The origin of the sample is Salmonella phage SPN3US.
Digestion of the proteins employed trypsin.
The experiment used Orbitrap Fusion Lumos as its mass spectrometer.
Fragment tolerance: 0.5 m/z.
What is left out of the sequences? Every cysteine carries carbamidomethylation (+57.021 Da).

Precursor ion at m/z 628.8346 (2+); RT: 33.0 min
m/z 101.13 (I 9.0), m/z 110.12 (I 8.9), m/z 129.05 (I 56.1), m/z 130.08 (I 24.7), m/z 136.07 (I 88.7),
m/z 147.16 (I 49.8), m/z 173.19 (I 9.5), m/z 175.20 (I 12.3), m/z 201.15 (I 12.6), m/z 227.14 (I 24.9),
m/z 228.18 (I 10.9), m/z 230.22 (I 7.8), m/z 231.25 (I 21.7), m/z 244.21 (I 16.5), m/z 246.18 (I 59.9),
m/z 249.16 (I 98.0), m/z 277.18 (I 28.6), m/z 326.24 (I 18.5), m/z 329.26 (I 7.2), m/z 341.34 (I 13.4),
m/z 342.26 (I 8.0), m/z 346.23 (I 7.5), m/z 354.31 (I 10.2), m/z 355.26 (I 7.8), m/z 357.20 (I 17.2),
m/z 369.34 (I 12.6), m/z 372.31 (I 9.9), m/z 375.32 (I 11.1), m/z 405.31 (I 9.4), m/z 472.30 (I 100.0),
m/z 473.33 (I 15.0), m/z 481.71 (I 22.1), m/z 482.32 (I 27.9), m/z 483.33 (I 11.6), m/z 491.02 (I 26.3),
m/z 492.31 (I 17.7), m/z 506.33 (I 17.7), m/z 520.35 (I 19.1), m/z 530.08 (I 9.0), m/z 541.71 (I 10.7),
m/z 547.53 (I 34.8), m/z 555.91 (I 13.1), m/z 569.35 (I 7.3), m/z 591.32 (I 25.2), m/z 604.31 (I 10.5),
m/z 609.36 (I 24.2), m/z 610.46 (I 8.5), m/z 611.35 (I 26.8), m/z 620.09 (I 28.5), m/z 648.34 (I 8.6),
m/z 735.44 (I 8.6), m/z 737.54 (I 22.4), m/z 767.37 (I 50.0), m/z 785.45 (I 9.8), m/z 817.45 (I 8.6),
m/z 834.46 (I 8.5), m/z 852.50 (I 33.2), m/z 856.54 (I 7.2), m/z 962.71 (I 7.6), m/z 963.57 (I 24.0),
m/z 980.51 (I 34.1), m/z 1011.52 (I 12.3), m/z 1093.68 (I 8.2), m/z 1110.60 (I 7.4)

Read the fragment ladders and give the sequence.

The precursor ion at m/z 628.8346 carries charge 2+, so its neutral mass is 1255.655 Da.

From a start of water plus a proton (19.018), the y ions read from the C-terminal end:
y1 147.16: +128.14 = K/Q
y2 246.18: +99.02 = V
y3 375.32: +129.14 = E
y4 472.30: +96.98 = P
y5 609.36: +137.06 = H
y6 737.54: +128.18 = K/Q
y7 852.50: +114.96 = D
y8 980.51: +128.01 = K/Q
y9 1093.68: +113.17 = L/I
Remaining mass between the last y ion and MH+: 162.98 = Y

Series: b; read from: N-terminus; start: a proton (1.007):
b2 277.18: +276.17 = tentatively E + F, or E + M(+15.99), or L/I + Y, order unknown
b3 405.31: +128.13 = K/Q
b4 520.35: +115.04 = D
b5 648.34: +127.99 = K/Q
b6 785.45: +137.11 = H
b8 1011.52: +226.07 = tentatively E + P, or L/I + L/I, order unknown
b9 1110.60: +99.08 = V
From the last b ion up to MH+ less water: 128.05 = K/Q

The spectrum matches YLQDKHPEVK, whose calculated mass is 1255.656 Da. The ladders do not distinguish L from I or K from Q.

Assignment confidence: 99%
Annotated peaks: 110.12 immonium H | 129.05 y1-H2O | 147.16 y1 | 246.18 y2 | 249.16 a2 | 277.18 b2 | 357.20 y3-H2O | 369.34 y6^2 | 375.32 y3 | 405.31 b3 | 472.30 y4 | 473.33 y4+i | 491.02 y8^2 | 492.31 a4 | 520.35 b4 | 547.53 y9^2 | 555.91 b9^2 | 591.32 y5-H2O | 609.36 y5 | 610.46 y5+i | 620.09 precursor-H2O^2 | 648.34 b5 | 737.54 y6 | 767.37 b6-H2O | 785.45 b6 | 834.46 y7-H2O | 852.50 y7 | 962.71 y8-H2O | 980.51 y8 | 1011.52 b8 | 1093.68 y9 | 1110.60 b9